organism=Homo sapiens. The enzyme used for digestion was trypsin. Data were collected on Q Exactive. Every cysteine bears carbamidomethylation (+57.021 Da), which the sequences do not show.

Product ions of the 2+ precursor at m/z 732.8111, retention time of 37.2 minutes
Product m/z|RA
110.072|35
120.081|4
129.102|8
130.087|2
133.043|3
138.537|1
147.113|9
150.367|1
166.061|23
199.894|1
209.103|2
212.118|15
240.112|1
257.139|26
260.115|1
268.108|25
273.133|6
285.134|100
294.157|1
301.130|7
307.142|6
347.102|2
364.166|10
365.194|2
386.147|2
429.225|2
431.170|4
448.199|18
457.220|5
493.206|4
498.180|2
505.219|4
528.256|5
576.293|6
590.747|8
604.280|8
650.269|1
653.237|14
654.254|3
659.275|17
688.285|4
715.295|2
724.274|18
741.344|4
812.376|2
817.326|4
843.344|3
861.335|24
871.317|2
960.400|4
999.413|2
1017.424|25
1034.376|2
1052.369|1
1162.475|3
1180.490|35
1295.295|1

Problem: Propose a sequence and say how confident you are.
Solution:
* FHYGVHACEGCK	near certain, 99%

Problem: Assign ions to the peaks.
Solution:
* 110.072 = immonium H
* 120.081 = immonium F
* 129.102 = y1-H2O
* 130.087 = y1-NH3
* 133.043 = immonium C(cam)
* 147.113 = y1
* 209.103 = internal HA
* 257.139 = a2
* 273.133 = internal HY-CO
* 285.134 = b2
* 294.157 = internal GVH
* 301.130 = internal HY
* 307.142 = y2
* 347.102 = internal CEG
* 364.166 = y3
* 365.194 = internal GVHA
* 431.170 = y7^2
* 448.199 = b3
* 457.220 = internal HYGV
* 493.206 = y4
* 505.219 = b4
* 576.293 = a5
* 590.747 = y10^2
* 604.280 = b5
* 650.269 = y11-H2O^2
* 653.237 = y5
* 659.275 = y11^2
* 724.274 = y6
* 741.344 = b6
* 812.376 = b7
* 861.335 = y7
* 960.400 = y8
* 999.413 = y9-H2O
* 1017.424 = y9
* 1162.475 = y10-H2O
* 1180.490 = y10

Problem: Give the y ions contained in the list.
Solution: y1, y2, y3, y4, y5, y6, y7, y8, y9, y10 and y11.

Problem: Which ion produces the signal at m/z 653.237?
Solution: m/z 653.237 represents y5, namely the last 5 residues (CEGCK), charge 1+.

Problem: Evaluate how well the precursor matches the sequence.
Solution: The calculated m/z comes out at 732.8110, for an error of +0.1 ppm.

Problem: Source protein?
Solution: Nuclear receptor subfamily 1 group D member 1 (NR1D1, P20393), residues 142 to 153 (shared; other genes: 3).